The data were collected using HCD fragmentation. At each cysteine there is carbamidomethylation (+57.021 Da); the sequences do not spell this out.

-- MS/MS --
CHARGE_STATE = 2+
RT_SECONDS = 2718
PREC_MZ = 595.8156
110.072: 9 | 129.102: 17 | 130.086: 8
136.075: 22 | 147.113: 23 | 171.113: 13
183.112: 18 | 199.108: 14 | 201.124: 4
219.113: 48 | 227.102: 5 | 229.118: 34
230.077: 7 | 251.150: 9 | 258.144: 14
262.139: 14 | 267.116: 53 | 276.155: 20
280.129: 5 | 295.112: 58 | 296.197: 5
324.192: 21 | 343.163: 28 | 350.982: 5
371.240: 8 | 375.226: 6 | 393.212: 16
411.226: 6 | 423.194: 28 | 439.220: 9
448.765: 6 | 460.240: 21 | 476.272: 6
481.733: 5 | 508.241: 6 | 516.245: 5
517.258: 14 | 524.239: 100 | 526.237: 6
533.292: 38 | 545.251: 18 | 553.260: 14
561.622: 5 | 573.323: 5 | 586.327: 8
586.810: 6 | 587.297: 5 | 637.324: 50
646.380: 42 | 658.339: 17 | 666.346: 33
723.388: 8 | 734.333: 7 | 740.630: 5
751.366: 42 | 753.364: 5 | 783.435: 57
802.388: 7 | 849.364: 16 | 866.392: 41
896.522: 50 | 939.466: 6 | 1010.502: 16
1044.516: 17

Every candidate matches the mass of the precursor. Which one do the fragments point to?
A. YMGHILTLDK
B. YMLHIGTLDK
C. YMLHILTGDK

B, peptide YMLHIGTLDK.

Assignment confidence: 0.99
Explained peaks:
mz,ion
147.113,y(1)
262.139,y(2)
375.226,y(3)
476.272,y(4)
533.292,y(5)
646.380,y(6)
783.435,y(7)
896.522,y(8)
448.765,y(8)++
295.112,b(2)
545.251,b(4)
658.339,b(5)
1044.516,b(9)
129.102,y(1)-H2O
130.086,y(1)-NH3
258.144,y(5)-H2O++
267.116,a(2)
517.258,a(4)
586.810,p-H2O++
587.297,p-NH3++
110.072,Imm-H
136.075,Imm-Y
Probable second peptide in the scan: TPESFVLASEHNTPVR (3+, m/z 595.30): b(2) 199.108, y(3) 371.240, y(5) 586.327, y(6) 723.388, y(8) 939.466, y(9) 1010.502